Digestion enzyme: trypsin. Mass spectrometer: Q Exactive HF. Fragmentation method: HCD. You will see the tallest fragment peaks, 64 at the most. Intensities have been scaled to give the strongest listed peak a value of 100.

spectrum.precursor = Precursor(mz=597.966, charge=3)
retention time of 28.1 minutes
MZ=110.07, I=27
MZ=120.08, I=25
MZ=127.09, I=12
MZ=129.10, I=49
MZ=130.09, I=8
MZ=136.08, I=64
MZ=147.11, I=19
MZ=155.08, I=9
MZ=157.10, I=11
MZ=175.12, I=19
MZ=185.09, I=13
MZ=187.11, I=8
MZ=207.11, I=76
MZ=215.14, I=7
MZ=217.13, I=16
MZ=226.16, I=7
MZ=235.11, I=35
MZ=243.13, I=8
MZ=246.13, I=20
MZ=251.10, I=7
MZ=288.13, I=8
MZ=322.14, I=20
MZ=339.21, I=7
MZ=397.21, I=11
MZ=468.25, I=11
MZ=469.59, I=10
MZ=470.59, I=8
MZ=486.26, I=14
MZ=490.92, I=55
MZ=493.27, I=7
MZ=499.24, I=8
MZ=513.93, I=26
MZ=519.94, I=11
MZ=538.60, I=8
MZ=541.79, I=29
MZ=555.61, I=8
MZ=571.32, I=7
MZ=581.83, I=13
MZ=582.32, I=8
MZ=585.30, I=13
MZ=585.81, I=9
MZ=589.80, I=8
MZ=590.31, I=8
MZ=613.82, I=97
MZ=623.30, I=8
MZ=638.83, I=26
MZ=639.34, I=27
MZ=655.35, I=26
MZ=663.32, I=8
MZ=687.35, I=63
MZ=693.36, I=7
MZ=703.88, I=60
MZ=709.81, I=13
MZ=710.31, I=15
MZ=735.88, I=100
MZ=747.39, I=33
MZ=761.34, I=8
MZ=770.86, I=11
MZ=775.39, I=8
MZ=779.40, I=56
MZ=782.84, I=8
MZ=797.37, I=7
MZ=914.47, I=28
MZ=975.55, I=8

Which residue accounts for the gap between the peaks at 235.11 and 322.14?
Observed 87.03, residue mass 87.03, matched to serine (S).

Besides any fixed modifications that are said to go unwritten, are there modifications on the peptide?
Yes, namely oxidation on M14.

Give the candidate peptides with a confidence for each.
AYSPFGSPARPPEM[Oxidation]IR [probable, 95%]

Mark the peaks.
imm. F (120.08), imm. Y (136.08), internal-SP-CO (157.10), y1 (175.12), internal-SP (185.09), a2 (207.11), b2 (235.11), internal-YS (251.10), b3 (322.14), y13+++ (490.92), y8++ (493.27), y14+++ (519.94), y9++ (541.79), y10++ (585.30), y11++ (613.82), y12-CH4SO++ (655.35), y12++ (687.35), y13-CH4SO++ (703.88), b7 (710.31), y13++ (735.88), y14++ (779.40)